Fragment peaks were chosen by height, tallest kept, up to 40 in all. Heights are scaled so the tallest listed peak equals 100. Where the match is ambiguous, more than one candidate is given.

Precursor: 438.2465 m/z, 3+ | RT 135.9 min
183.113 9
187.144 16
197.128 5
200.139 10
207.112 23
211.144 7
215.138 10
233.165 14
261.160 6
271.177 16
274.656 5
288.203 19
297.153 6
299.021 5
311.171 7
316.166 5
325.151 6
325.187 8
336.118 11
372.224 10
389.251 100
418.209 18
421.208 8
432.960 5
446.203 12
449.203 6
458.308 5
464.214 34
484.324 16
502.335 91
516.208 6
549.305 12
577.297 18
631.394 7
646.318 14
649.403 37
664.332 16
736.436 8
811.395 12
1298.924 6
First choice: KYGDISFLTLR (prob. 99%)
Chemical formula: C61H97N15O17
Calculated mass: 1311.7187 Da
Error: -0.8 ppm
Cleavages seen: 6 of 10
Protein: Peptidase, M16 family (CT1548, Q8KC77)
Order not fixed by the main ion series: K1-D4, L10-R11
Interpreted peaks:
183.113 9 n/a
187.144 16 internal LT-CO
197.128 5 internal LT-H2O
200.139 10 n/a
207.112 23 n/a
211.144 7 n/a
215.138 10 internal LT
233.165 14 internal FL-CO
261.160 6 internal FL
271.177 16 y2-NH3
274.656 5 n/a
288.203 19 y2
297.153 6 n/a
299.021 5 n/a
311.171 7 n/a
316.166 5 n/a
325.151 6 n/a
325.187 8 n/a
336.118 11 internal YGD
372.224 10 y3-NH3
389.251 100 y3
418.209 18 n/a
421.208 8 n/a
432.960 5 n/a
446.203 12 b4-H2O
449.203 6 internal YGDI
458.308 5 n/a
464.214 34 b4
484.324 16 y4-H2O
502.335 91 y4
516.208 6 n/a
549.305 12 a5
577.297 18 b5
631.394 7 y5-H2O
646.318 14 b6-H2O
649.403 37 y5
664.332 16 b6
736.436 8 y6
811.395 12 b7
1298.924 6 n/a

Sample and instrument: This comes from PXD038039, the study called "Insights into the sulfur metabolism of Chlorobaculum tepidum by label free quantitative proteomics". In terms of species, the sample is from Chlorobaculum tepidum TLS. Recorded for this sample: material: whole cell lysate; time: 40 hours post incubation. Proteins were cut into peptides with trypsin. Fragmentation = HCD.